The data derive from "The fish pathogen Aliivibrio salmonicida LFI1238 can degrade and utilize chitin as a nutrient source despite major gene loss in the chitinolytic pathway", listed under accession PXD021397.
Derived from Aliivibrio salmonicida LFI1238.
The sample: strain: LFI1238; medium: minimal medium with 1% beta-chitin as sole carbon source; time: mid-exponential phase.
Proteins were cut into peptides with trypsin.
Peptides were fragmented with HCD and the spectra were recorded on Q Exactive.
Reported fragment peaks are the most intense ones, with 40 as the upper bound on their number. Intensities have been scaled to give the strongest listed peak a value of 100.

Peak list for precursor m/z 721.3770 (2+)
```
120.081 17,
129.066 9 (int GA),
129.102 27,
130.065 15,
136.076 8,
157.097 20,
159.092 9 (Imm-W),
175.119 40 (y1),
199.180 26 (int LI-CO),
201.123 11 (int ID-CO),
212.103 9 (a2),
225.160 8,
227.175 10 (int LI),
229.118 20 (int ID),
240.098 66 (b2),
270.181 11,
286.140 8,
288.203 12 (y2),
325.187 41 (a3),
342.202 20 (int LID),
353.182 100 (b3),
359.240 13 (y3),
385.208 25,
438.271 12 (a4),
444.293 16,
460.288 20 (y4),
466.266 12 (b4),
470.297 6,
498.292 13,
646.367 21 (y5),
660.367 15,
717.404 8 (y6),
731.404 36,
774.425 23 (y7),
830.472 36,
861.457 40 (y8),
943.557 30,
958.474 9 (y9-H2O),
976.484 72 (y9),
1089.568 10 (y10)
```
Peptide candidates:
1. (pyro)-QQLIDSGAWTALR [very strong, 99%]
Mods: cyclisation to pyroglutamate on the N-terminus; Formula: C64H100N18O20; Mass error: +2.3 ppm; Matched intensity: 68%; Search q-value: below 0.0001; Neutral mass: 1440.739 Da